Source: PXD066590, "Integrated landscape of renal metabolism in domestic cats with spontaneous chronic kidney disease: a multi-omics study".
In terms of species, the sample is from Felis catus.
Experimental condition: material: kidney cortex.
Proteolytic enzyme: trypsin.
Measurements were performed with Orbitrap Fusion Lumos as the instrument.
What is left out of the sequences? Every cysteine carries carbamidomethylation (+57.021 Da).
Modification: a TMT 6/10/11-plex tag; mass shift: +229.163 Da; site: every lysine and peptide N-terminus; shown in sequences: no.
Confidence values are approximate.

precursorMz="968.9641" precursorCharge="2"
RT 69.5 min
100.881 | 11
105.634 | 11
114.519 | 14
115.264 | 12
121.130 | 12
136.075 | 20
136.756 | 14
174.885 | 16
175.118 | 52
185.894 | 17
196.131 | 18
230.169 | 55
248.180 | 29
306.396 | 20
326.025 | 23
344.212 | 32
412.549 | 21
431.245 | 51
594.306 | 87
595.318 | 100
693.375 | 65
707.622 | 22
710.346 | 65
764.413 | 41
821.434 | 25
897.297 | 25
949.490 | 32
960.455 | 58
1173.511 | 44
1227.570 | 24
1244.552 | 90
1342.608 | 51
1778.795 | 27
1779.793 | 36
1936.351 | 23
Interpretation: NSYVAGQYDDVASYR (0.99)
Modified residues: only the fixed ones | Theoretical neutral mass: 1935.9166 Da | Share of listed intensity explained: 70% | Backbone bonds with an ion: 10 of 14 | Source protein: Glucose-6-phosphate 1-dehydrogenase (G6PD, A0ABI7VT67) | Residues: 145-159 | Precursor neutral mass: 1935.914 Da | Order taken from the database: Y8-D9, V11-Y14
Fragment matches:
136.075,Y immonium
175.118,y1
230.169,cleaved tag
344.212,b1
431.245,b2
594.306,b3
595.318,y5
693.375,b4
710.346,y6
764.413,b5
821.434,b6
949.490,b7
960.455,prec-NH3++
1173.511,y10
1244.552,y11
1342.608,b10